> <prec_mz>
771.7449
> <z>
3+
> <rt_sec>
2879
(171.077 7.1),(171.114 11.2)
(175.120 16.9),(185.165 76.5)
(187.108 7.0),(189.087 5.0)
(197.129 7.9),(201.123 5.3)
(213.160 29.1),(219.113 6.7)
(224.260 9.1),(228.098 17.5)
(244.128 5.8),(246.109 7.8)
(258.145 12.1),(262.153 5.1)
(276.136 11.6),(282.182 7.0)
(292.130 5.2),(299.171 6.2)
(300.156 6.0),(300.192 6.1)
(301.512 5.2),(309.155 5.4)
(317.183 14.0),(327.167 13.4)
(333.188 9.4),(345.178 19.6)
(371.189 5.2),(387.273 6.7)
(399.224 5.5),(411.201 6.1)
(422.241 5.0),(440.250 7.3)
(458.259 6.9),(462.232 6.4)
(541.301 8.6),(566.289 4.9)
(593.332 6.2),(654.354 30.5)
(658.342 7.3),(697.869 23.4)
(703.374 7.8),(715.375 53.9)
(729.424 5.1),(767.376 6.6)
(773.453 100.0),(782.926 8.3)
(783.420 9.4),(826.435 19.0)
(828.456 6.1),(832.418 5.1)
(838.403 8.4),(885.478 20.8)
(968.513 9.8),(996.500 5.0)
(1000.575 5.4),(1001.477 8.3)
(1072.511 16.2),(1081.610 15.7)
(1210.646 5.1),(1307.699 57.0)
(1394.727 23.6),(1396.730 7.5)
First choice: IVSTGVSGLSPEIM(+57.02)GLGPVEASR
ID confidence: 25%
Runners-up: IVSTGVSGLSPE(+57.02)IMGLGPVEASR 5%; anything else 70%
Localization is not certain.
Precursor neutral mass: 2312.213 Da
Assigned peaks, assuming the first:
175.120	y1
185.165	a2
213.160	b2
228.098	internal-STG-H2O
244.128	internal-GVS
246.109	internal-STG
258.145	internal-TGV
262.153	y2
282.182	b3-H2O
300.156	internal-VEA
300.192	b3
333.188	y3
345.178	internal-VSTG
440.250	b5-H2O
458.259	b5
462.232	y4
658.342	y6
697.869	y13-H2O(2+)
715.375	y7
826.435	y16-H2O(2+)
828.456	y8
885.478	y9
1394.727	y13-H2O

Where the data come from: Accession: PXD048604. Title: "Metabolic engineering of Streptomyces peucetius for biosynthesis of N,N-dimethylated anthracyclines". The sample is from Streptomyces peucetius subsp. caesius. Proteolysis: trypsin. Recorded with HCD fragmentation (instrument: Q Exactive HF).